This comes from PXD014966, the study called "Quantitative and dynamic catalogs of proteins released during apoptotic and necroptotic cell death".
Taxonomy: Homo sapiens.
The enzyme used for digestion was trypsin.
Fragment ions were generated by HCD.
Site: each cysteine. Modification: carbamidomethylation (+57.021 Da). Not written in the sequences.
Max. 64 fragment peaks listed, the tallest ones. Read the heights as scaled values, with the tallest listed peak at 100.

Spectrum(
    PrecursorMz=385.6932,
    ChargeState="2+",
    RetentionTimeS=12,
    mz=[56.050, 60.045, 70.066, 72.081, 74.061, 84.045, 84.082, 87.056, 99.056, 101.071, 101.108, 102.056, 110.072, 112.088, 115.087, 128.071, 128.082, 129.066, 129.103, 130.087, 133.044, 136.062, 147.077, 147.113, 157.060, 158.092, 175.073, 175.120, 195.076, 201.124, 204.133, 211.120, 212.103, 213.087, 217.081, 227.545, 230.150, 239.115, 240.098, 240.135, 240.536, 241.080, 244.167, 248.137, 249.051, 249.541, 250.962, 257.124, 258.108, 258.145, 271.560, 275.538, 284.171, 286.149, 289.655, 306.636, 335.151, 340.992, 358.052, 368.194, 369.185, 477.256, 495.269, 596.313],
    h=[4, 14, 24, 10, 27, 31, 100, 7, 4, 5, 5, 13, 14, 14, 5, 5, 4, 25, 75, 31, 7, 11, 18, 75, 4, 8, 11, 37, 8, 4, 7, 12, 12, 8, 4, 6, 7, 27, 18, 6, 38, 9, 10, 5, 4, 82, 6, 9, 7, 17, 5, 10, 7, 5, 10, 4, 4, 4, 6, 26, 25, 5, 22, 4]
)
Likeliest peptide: SSTPNHK (0.90)
Modified residues: none | Calculated monoisotopic mass: 769.3719 Da | Bonds covered: 4 of 6 | Protein match: DNA topoisomerase 2-alpha (TOP2A, P11388) | Organism: Homo sapiens | Neutral mass: 769.372 Da | Order not fixed by the main ion series: P4-N5
Identified fragments:
| m/z | ion |
|---|---|
| 60.045 | a1 |
| 70.066 | immonium P |
| 74.061 | immonium T |
| 84.082 | immonium K-NH3 |
| 87.056 | immonium N |
| 101.108 | immonium K |
| 110.072 | immonium H |
| 129.103 | y1-H2O |
| 130.087 | y1-NH3 |
| 147.077 | a2 |
| 147.113 | y1 |
| 157.060 | b2-H2O |
| 175.073 | b2 |
| 248.137 | y4^2+ |
| 258.108 | b3-H2O |
| 284.171 | y2 |
| 289.655 | y5-H2O^2+ |
| 477.256 | y4-H2O |
| 495.269 | y4 |
| 596.313 | y5 |